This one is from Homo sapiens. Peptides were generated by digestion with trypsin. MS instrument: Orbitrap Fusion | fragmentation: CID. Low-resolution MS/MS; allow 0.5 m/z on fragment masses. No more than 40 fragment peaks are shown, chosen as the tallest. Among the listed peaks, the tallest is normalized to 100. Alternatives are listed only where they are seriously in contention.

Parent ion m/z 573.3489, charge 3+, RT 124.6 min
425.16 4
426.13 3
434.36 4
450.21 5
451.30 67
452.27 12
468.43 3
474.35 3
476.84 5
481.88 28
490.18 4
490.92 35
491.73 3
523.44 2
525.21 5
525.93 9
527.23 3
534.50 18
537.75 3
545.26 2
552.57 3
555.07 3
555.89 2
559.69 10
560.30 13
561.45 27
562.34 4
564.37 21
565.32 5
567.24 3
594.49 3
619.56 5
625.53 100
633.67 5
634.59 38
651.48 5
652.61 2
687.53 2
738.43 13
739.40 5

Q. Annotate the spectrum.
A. {"451.30": "y1 +K[+304.2071]", "564.37": "y2 +L", "651.48": "y3 +S", "738.43": "y4 +S", "490.92": "b6^2", "534.50": "b7^2 +S", "634.59": "b9^2 +SL", "481.88": "b6-18^2", "625.53": "b9-18^2", "452.27": "y1 isotope", "565.32": "y2 isotope", "652.61": "y3 isotope", "739.40": "y4 isotope"}

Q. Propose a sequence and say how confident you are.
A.
1. [+304.2071]-AYINTISSLK[+304.2071], very strong, 99%